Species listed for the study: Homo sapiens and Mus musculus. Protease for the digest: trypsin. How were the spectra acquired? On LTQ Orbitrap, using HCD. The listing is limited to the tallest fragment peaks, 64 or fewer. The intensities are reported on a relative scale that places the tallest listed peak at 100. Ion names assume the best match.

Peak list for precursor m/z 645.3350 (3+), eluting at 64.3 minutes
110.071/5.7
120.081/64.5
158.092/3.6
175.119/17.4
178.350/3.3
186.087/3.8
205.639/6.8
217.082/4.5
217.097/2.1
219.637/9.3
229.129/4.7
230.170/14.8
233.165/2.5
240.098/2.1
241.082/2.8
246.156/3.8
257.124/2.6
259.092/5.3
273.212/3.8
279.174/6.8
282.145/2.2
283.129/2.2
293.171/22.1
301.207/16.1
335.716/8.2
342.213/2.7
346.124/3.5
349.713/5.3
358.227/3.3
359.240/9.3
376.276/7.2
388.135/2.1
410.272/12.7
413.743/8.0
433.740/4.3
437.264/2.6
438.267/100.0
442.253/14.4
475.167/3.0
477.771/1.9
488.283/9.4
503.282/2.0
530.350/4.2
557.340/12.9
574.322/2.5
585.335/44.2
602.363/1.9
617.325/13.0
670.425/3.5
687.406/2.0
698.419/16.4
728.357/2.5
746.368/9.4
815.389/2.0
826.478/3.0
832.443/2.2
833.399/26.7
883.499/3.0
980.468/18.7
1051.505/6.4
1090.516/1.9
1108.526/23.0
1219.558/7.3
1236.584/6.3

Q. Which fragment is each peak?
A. y1 at 175.119, y2 at 246.156, y3 at 359.240, y4 at 488.283, y5 at 617.325, y6 at 746.368, y7 at 833.399, y8 at 980.468, y9 at 1051.505, y10 at 1108.526, y11 at 1236.584, b1 at 301.207, b2 at 438.267, b2++ at 219.637, b3 at 585.335, b3++ at 293.171, b4 at 698.419, b4++ at 349.713, b5 at 826.478, b5++ at 413.743, b6 at 883.499, b6++ at 442.253, b7++ at 477.771, y1-NH3 at 158.092, y2-NH3 at 229.129, y3-NH3 at 342.213, y6-H2O at 728.357, y7-H2O at 815.389, y10-H2O at 1090.516, y11-NH3 at 1219.558, b6-NH3++ at 433.740, a1 at 273.212, a2 at 410.272, a3 at 557.340, a4 at 670.425, internal-QG at 186.087, internal-SE at 217.082, internal-EE-H2O at 241.082, internal-QGA at 257.124, internal-EE at 259.092, internal-SEE at 346.124, internal-EEE at 388.135, internal-SEEE at 475.167, imm. H at 110.071, imm. F at 120.081, whole tag at 230.170

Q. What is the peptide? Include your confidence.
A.
* [TMT6plex]-AHFLQGAFSEEELAR [high, 99%]

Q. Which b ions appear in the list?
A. b1, b2, b3, b4, b5, b6 and b7.

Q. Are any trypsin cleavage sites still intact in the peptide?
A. Zero.

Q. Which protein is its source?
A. Stabilin-1 (Stab1, Q8R4Y4, Mus musculus), residues 1055 to 1069.